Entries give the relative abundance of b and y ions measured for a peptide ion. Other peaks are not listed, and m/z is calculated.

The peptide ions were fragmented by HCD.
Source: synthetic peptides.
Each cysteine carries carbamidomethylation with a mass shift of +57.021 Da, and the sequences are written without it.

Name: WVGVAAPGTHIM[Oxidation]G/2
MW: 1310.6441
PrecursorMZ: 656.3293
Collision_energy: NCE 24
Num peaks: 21
223.075 2 y(2)
286.155 62 b(2)
336.159 2 y(3)
343.176 28 b(3)
364.673 2 y(7)^2+
442.245 24 b(4)
473.218 3 y(4)
485.245 7 y(10)^2+
513.282 18 b(5)
513.755 1 y(11)^2+
563.290 2 y(12)^2+
574.265 2 y(5)
584.319 15 b(6)
618.813 2 b(12)^2+
631.287 3 y(6)
728.340 79 y(7)
799.377 39 y(8)
870.414 76 y(9)
969.482 9 y(10)
1026.504 100 y(11)
1125.572 6 y(12)

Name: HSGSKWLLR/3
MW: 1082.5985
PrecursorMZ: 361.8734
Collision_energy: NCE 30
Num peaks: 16
175.119 48 y(1)
225.098 27 b(2)
282.120 6 b(3)
288.203 36 y(2)
294.187 3 y(4)^2+
342.167 5 b(6)^2+
358.234 1 y(5)^2+
369.152 11 b(4)
401.287 100 y(3)
401.750 1 y(6)^2+
430.261 2 y(7)^2+
473.777 5 y(8)^2+
497.247 11 b(5)
587.366 61 y(4)
715.461 3 y(5)
802.493 2 y(6)

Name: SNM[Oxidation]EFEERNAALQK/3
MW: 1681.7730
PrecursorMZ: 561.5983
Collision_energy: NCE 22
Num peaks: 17
147.113 3 y(1)
202.082 23 b(2)
349.118 6 b(3)
400.741 3 y(7)^2+
459.293 3 y(4)
465.262 18 y(8)^2+
478.160 5 b(4)
529.783 20 y(9)^2+
603.317 35 y(10)^2+
612.751 3 b(10)^2+
644.373 1 y(6)
648.270 1 b(11)^2+
667.839 46 y(11)^2+
741.356 100 y(12)^2+
754.271 1 b(6)
768.841 1 b(13)^2+
798.378 3 y(13)^2+

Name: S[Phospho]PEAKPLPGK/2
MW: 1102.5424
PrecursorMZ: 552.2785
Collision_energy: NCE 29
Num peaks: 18
147.113 12 y(1)
204.134 9 y(2)
265.058 4 b(2)
297.120 5 b(5)^2+
301.187 79 y(3)
355.732 3 y(7)^2+
394.101 11 b(3)
414.271 3 y(4)
420.253 7 y(8)^2+
465.138 4 b(4)
468.779 100 y(9)^2+
511.324 31 y(5)
639.419 19 y(6)
710.456 79 y(7)
803.370 9 b(7)
839.499 15 y(8)
936.551 2 y(9)
957.444 3 b(9)

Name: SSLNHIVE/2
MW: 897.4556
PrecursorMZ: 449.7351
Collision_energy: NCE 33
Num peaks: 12
148.060 100 y(1)
175.071 37 b(2)
247.129 25 y(2)
270.132 5 b(5)^2+
402.198 4 b(4)
497.272 12 y(4)
539.257 100 b(5)
611.315 17 y(5)
652.341 55 b(6)
724.399 13 y(6)
751.410 10 b(7)
811.431 8 y(7)

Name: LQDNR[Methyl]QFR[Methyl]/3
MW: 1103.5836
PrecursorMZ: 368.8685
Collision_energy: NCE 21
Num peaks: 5
242.150 5 b(2)
357.177 2 b(3)
374.714 22 y(5)^2+
432.228 74 y(6)^2+
496.257 100 y(7)^2+

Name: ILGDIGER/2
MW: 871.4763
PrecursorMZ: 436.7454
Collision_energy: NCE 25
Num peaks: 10
175.119 1 y(1)
227.175 23 b(2)
284.197 1 b(3)
361.183 5 y(3)
380.203 4 y(7)^2+
399.224 2 b(4)
474.267 13 y(4)
589.294 3 y(5)
646.315 100 y(6)
759.400 26 y(7)

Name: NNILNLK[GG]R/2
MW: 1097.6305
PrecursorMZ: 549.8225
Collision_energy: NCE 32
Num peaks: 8
175.119 13 y(1)
229.093 72 b(2)
342.177 29 b(3)
417.257 11 y(2)
530.341 11 y(3)
644.384 51 y(4)
757.468 100 y(5)
870.552 34 y(6)

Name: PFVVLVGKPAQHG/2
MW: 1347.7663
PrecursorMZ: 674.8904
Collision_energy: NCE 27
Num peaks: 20
213.098 25 y(2)
245.128 70 b(2)
341.157 5 y(3)
344.197 100 b(3)
443.265 63 b(4)
453.761 7 y(9)^2+
503.296 25 y(10)^2+
509.247 52 y(5)
552.830 25 y(11)^2+
556.349 62 b(5)
626.364 12 y(12)^2+
655.418 29 b(6)
694.363 86 y(7)
712.439 7 b(7)
793.432 73 y(8)
840.534 9 b(8)
906.516 72 y(9)
1005.584 42 y(10)
1104.652 16 y(11)
1136.683 13 b(11)

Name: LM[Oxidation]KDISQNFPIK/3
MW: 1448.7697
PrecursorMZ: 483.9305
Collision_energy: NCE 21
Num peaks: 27
147.113 27 y(1)
252.628 1 b(4)^2+
252.663 1 y(4)^2+
260.197 2 y(2)
261.127 11 b(2)
309.170 4 b(5)^2+
309.684 4 y(5)^2+
352.686 17 b(6)^2+
357.250 39 y(3)
373.713 8 y(6)^2+
416.715 15 b(7)^2+
417.229 19 y(7)^2+
473.737 14 b(8)^2+
504.249 7 b(4)
504.318 30 y(4)
547.271 19 b(9)^2+
595.332 72 y(10)^2+
617.333 15 b(5)
618.361 63 y(5)
652.339 9 b(11)^2+
668.850 100 y(11)^2+
704.365 7 b(6)
746.420 31 y(6)
832.423 5 b(7)
833.452 17 y(7)
946.466 4 b(8)
1093.535 2 b(9)

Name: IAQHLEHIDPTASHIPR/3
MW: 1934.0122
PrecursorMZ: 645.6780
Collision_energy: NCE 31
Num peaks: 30
175.119 3 y(1)
185.128 14 b(2)
272.172 21 y(2)
305.177 2 y(5)^2+
313.187 2 b(3)
340.696 3 y(6)^2+
385.256 7 y(3)
415.219 28 b(7)^2+
439.746 63 y(8)^2+
450.246 9 b(4)
471.761 3 b(8)^2+
497.259 10 y(9)^2+
522.315 11 y(4)
529.275 68 b(9)^2+
563.330 10 b(5)
609.347 22 y(5)
622.331 9 y(11)^2+
680.384 29 y(6)
686.852 8 y(12)^2+
692.373 14 b(6)
743.394 8 y(13)^2+
781.432 14 y(7)
811.924 24 y(14)^2+
829.432 23 b(7)
875.953 4 y(15)^2+
878.484 100 y(8)
911.471 10 y(16)^2+
993.511 31 y(9)
1057.542 29 b(9)
1106.595 8 y(10)

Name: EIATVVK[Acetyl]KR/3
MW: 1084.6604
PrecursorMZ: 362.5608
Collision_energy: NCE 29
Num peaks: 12
175.119 14 y(1)
237.163 4 y(3)^2+
286.698 27 y(4)^2+
303.214 12 y(2)
336.232 44 y(5)^2+
386.756 45 y(6)^2+
422.274 56 y(7)^2+
473.319 52 y(3)
572.388 100 y(4)
671.456 46 y(5)
772.504 7 y(6)
843.541 1 y(7)